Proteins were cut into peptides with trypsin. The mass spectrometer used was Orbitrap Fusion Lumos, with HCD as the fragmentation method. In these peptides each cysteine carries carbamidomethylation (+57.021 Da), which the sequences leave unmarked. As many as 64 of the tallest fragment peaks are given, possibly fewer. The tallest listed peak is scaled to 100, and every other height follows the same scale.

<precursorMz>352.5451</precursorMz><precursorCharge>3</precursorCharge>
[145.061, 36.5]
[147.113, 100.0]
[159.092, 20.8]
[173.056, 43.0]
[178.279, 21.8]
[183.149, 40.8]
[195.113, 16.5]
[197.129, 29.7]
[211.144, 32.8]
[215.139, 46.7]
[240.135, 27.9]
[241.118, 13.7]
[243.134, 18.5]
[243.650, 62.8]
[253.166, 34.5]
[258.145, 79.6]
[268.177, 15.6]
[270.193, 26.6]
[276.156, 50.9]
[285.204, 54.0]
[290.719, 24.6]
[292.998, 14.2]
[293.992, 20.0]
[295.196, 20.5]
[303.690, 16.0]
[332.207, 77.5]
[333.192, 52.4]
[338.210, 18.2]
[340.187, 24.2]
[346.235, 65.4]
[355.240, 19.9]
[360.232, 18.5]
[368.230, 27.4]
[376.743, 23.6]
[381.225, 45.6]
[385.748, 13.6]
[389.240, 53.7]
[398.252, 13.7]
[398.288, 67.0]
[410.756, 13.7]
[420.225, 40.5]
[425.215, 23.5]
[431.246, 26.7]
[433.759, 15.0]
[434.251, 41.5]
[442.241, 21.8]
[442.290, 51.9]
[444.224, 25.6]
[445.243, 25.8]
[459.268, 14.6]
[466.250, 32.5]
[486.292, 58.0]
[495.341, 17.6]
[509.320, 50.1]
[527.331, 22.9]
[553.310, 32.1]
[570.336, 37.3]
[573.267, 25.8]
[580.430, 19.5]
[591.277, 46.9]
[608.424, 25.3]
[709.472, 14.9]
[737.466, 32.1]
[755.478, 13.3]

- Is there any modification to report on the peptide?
  Yes. Mods: carbamylation on the N-terminus.

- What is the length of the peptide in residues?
  A total of 8 residues.

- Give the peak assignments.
  145.061 [a1], 147.113 [y1], 173.056 [b1], 243.650 [y4^2+], 258.145 [a2], 276.156 [y2], 295.196 [y7^3+], 340.187 [PLE internal], 376.743 [y6-18^2+], 385.748 [y6^2+], 389.240 [y3], 398.288 [LRK internal], 425.215 [b3-17], 442.241 [b3], 442.290 [y7^2+], 486.292 [y4], 495.341 [LRKP internal], 553.310 [b4-17], 570.336 [b4]

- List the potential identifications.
  [+43.0058]-ELRKPLEK
Chance of being right: 0.90